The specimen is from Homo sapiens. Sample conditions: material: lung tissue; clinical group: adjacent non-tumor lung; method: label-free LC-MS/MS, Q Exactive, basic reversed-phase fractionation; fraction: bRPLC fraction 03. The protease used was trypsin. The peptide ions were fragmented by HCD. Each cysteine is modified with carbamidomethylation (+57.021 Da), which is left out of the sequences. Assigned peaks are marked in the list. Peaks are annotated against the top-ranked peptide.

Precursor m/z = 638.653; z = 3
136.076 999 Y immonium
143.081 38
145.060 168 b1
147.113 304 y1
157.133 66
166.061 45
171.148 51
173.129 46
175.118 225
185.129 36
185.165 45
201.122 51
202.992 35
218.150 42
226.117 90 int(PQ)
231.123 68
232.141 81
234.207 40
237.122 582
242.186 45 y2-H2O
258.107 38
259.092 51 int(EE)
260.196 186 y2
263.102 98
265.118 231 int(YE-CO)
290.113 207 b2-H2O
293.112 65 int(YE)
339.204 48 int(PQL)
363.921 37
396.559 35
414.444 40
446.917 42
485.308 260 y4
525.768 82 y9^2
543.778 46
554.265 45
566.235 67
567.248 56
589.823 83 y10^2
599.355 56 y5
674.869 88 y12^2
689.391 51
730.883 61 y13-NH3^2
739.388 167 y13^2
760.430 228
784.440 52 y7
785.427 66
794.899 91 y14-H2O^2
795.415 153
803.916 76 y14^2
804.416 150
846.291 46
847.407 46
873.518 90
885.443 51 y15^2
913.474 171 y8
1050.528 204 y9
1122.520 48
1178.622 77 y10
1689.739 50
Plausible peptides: {"(carb)-TYEEGLKHEANNPQLK": "99%"}
Mods: carbamylation on the N-terminus
Molecular formula: C82H128N24O29
Theoretical neutral mass: 1912.9279 Da
Matched intensity: 58%
Cleavages seen: 12 of 15
Precursor neutral mass: 1912.937 Da